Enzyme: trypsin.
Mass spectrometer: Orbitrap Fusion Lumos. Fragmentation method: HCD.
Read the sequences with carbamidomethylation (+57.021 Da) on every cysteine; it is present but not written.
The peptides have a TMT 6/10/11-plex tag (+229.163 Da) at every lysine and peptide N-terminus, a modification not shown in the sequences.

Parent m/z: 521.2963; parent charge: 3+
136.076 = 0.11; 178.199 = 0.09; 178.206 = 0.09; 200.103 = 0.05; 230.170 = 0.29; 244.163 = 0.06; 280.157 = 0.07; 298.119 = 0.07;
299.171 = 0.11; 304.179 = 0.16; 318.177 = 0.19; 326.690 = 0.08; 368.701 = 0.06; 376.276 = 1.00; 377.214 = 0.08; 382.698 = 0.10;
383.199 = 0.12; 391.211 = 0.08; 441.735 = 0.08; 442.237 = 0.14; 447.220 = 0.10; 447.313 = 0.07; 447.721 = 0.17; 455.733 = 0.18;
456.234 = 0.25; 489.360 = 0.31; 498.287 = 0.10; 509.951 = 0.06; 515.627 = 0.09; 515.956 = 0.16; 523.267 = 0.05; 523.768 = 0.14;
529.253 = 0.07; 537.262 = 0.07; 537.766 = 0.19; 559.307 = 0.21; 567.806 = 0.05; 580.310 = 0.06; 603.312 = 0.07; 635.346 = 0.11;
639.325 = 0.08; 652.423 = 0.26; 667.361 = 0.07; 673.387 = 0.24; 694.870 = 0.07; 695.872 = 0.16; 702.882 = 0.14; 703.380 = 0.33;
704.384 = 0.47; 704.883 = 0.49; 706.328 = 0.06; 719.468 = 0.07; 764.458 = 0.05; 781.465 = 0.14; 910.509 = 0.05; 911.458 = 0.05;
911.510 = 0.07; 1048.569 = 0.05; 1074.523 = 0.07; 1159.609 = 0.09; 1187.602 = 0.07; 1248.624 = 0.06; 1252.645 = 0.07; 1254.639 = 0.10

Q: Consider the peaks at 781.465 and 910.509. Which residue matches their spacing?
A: Gap of 129.044 observed, consistent with residue mass 129.043 for glutamate (E).

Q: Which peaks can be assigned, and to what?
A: [(376.276, "y1"), (489.360, "y2"), (230.170, "whole tag"), (652.423, "y3"), (318.177, "b3-NH3(2+)"), (455.733, "b5(2+)"), (781.465, "y4"), (136.076, "imm(Y)"), (635.346, "b3-NH3"), (447.220, "b5-NH3(2+)"), (498.287, "b2-NH3"), (382.698, "b4-NH3(2+)"), (391.211, "b4(2+)"), (326.690, "b3(2+)"), (537.262, "b6(2+)"), (910.509, "y5")]

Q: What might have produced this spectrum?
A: REHEEYLK
Est. probability: 0.99
Alternatives: -